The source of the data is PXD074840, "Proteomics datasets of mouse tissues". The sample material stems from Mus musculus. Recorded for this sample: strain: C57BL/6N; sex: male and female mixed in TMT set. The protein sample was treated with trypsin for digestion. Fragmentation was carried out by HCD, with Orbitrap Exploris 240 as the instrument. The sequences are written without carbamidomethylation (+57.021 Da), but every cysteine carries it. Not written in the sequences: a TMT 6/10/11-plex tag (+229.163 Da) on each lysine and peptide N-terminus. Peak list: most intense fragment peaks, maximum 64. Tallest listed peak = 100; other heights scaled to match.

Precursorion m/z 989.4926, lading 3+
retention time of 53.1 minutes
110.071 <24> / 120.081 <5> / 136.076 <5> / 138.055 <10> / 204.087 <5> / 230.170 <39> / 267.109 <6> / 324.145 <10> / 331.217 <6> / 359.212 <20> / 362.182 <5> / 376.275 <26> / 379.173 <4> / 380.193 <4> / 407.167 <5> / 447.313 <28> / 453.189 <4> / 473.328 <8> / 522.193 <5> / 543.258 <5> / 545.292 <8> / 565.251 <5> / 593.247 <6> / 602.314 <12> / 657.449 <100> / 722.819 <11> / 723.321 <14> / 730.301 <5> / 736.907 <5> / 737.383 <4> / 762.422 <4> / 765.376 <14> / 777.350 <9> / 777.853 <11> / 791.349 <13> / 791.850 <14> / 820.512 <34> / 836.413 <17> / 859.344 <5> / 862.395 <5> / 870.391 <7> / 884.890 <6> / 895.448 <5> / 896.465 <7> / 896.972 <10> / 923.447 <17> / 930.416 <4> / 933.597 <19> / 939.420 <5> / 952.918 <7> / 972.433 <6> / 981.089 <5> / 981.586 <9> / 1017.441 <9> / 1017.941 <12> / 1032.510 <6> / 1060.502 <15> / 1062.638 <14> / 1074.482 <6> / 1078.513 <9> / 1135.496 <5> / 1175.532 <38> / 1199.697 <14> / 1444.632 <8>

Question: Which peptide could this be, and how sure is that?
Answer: EWGYASHN[Deamidated]GPDHWHELYPIAK (0.98)

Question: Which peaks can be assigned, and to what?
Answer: 376.275 [y(1)], 447.313 [y(2)], 657.449 [y(4)], 820.512 [y(5)], 933.597 [y(6)], 1062.638 [y(7)], 1199.697 [y(8)], 896.465 [y(13)++], 359.212 [b(1)], 545.292 [b(2)], 602.314 [b(3)], 765.376 [b(4)], 836.413 [b(5)], 923.447 [b(6)], 1060.502 [b(7)], 1175.532 [b(8)], 1444.632 [b(11)], 722.819 [b(11)++], 791.349 [b(12)++], 952.918 [b(14)++], 1017.441 [b(15)++], 331.217 [a(1)], 737.383 [a(4)], 895.448 [a(6)], 1032.510 [a(7)], 267.109 [internal HE], 324.145 [internal HW], 362.182 [internal HEL-H2O], 380.193 [internal HEL], 407.167 [internal HN[Deamidated]GP], 453.189 [internal WHE], 543.258 [internal HELY], 110.071 [Imm-H], 136.076 [Imm-Y], 230.170 [tag ion], 723.321 [b(11)++ isotope], 791.850 [b(12)++ isotope], 896.972 [y(13)++ isotope], 1017.941 [b(15)++ isotope]

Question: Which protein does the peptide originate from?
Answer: Carbonic anhydrase 3 (Ca3, P16015), residues 4 to 24.